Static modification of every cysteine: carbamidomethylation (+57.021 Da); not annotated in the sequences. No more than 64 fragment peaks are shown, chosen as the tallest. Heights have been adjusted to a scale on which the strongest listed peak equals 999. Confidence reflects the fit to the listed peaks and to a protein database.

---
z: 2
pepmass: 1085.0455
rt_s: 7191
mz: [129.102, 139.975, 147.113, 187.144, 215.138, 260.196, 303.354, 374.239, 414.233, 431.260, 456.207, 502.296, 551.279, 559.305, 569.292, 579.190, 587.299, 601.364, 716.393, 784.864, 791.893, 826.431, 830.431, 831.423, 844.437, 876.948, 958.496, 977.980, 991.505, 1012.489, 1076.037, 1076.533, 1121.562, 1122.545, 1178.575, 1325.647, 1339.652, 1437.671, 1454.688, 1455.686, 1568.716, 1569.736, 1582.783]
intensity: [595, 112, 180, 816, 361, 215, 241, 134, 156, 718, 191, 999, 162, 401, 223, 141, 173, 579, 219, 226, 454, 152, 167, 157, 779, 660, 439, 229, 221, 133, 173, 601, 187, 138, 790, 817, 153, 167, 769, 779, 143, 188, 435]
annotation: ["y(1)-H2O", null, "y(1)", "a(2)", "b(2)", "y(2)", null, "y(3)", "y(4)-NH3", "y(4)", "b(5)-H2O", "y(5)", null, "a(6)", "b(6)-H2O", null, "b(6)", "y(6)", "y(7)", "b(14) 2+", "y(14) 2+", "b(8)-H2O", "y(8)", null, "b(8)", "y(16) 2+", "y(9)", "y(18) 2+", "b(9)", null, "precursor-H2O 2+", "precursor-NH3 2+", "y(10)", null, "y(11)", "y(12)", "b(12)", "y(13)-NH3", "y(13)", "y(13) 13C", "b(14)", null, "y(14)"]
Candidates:
* TLSDGLKEFGYQNDVAGNIK	99%
Elemental formula: C95H149N25O33 | Monoisotopic mass: 2168.0750 Da | Bonds covered: 16 of 19 | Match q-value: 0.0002 | Precursor neutral mass: 2168.076 Da

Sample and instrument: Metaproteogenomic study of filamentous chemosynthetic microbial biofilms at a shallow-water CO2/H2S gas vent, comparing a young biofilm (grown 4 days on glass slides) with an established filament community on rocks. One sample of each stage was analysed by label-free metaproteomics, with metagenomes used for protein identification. Recorded for this sample: organism: microbial mat metagenome (Epsilon- and Gammaproteobacteria); material: filamentous microbial biofilm; setting: shallow-water marine gas vent, about 3 m depth; extract: total protein, Laemmli buffer and urea, in-gel trypsin digest; method: label-free nanoLC-MS/MS, C18, Q Exactive HF, data-dependent acquisition. The peptides come from proteins digested with trypsin.